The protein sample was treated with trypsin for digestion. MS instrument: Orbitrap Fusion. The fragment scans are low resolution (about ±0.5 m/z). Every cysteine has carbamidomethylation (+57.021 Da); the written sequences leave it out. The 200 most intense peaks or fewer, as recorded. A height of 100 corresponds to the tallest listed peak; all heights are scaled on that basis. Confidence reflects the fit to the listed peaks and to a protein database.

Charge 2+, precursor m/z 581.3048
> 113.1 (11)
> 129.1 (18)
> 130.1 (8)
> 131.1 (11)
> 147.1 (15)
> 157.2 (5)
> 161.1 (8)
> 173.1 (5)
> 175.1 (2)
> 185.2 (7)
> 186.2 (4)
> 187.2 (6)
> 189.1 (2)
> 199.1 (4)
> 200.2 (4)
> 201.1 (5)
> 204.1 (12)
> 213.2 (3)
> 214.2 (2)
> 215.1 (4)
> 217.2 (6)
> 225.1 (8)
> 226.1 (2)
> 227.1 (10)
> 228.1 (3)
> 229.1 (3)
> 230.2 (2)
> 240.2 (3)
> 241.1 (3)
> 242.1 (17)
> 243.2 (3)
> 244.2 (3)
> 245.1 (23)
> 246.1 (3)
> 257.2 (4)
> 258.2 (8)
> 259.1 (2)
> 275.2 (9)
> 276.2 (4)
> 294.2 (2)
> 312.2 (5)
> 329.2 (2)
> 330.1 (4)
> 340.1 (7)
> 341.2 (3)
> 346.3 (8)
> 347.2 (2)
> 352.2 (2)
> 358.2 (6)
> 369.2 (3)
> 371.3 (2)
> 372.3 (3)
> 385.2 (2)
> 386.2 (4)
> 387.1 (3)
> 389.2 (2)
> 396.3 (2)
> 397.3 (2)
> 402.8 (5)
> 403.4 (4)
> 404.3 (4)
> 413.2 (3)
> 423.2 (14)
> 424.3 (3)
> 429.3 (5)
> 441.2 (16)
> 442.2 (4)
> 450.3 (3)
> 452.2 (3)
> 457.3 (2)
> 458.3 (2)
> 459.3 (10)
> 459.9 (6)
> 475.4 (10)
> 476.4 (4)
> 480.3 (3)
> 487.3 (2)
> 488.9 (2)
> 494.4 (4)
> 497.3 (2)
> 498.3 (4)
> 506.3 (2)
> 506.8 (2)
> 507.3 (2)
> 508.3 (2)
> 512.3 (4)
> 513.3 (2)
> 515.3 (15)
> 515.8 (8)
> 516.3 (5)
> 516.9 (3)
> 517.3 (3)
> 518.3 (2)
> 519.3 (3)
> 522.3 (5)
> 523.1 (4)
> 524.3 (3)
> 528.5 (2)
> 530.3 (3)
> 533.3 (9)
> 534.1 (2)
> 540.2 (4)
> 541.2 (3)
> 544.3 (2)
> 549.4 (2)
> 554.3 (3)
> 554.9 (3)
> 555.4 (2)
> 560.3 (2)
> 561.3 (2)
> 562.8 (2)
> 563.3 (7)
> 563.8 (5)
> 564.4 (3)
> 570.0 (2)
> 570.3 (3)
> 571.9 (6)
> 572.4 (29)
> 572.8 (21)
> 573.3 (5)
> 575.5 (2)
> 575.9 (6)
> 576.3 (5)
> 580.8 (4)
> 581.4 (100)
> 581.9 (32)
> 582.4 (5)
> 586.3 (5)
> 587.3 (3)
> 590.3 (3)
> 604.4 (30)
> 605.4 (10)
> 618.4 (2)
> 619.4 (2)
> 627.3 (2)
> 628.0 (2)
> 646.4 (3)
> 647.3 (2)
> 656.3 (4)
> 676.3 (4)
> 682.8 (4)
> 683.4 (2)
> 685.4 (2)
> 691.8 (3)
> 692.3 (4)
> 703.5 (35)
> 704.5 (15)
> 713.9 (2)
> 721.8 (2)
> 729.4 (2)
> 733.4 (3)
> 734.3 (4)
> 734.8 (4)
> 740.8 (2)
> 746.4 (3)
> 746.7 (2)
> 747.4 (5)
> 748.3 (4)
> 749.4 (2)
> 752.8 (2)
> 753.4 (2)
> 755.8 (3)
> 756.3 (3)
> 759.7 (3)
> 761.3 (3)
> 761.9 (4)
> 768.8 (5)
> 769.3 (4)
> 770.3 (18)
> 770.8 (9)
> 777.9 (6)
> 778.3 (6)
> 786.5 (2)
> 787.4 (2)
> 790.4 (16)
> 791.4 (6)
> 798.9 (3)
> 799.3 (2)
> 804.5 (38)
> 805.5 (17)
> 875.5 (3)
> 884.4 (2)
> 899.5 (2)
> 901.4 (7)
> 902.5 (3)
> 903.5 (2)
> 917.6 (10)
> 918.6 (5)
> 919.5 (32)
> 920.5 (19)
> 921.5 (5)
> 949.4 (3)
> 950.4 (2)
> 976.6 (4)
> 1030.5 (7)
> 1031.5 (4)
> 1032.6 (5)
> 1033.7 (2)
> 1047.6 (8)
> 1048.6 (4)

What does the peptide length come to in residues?
Residues: 10.

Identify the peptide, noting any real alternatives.
* EDLTVEEAKK, 99%

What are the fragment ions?
- y1-H2O, 129.1
- y1, 147.1
- a2, 217.2
- b2-H2O, 227.1
- b2, 245.1
- y2-H2O, 257.2
- y2-NH3, 258.2
- y2, 275.2
- y3-NH3, 329.2
- a3, 330.1
- b3-H2O, 340.1
- y3, 346.3
- b3, 358.2
- b4-H2O, 441.2
- b4-H2O isotope, 442.2
- y4-H2O, 457.3
- b4 or y8 2+, 459.3
- y4, 475.4
- y4 isotope, 476.4
- parent-H2O 2+, 572.4
- y5, 604.4
- y5 isotope, 605.4
- y6-H2O, 685.4
- y6, 703.5
- y6 isotope, 704.5
- y7-H2O, 786.5
- y7, 804.5
- y7 isotope, 805.5
- y8-H2O, 899.5
- y8, 917.6
- y8 isotope, 918.6
- y9, 1032.6
- y9 isotope, 1033.7

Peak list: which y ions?
y1, y2, y3, y4, y5, y6, y7, y8 and y9.

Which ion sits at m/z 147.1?
What appears at m/z 147.1 is y1, namely the last residue (K), charge 1+.

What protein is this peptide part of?
Proteasome subunit beta 2 (psmB2, A9A2U7), residues 157 to 166.

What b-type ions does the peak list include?
b2 and b3.